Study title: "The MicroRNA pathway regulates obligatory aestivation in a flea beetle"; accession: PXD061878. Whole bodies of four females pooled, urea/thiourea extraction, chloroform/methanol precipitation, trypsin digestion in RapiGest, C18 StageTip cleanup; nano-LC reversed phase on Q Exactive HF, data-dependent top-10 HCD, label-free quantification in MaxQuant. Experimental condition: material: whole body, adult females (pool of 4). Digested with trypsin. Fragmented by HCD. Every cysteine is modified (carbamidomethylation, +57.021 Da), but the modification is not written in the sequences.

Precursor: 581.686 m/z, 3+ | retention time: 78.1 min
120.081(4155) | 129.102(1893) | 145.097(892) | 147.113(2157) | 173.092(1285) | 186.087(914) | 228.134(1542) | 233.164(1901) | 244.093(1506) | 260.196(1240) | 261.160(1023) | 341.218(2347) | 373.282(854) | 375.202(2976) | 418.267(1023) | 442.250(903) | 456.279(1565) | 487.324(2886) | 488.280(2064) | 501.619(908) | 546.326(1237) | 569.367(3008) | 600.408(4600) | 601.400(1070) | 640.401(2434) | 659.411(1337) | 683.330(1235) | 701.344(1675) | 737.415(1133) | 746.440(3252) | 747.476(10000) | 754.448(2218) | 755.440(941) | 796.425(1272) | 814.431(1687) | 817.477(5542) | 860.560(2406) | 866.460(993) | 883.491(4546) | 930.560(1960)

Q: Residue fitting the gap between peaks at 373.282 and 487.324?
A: The distance between the peaks is 114.042, which fits the residue mass of asparagine (N), 114.043.

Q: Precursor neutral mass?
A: 1742.036 Da, from (m/z − 1.00728) × 3.

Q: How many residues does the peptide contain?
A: The peptide is 15 residues long.

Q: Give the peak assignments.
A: 147.113: y1 +K, 260.196: y2 +L, 373.282: y3 +L, 487.324: y4 +N, 600.408: y5 +I, 747.476: y6 +F, 860.560: y7 +L, 456.279: b4, 569.367: b5 +L, 640.401: b6 +A, 754.448: b7 +N, 883.491: b8 +E, 442.250: b8^2, 129.102: y1-H2O, 737.415: b7-NH3, 866.460: b8-NH3, 186.087: int. AN, 228.134: int. IN, 233.164: int. LF-CO, 244.093: int. NE, 261.160: int. LF, 341.218: int. INL, 375.202: int. FIN, 120.081: imm. F

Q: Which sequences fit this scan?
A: KLDVLANELFINLLK (confidence 0.99)

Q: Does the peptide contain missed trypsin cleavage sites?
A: The sequence shows 1: after K1.

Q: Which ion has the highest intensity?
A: The ion at m/z 747.476 is y6, corresponding to the last 6 residues (FINLLK), charge 1+.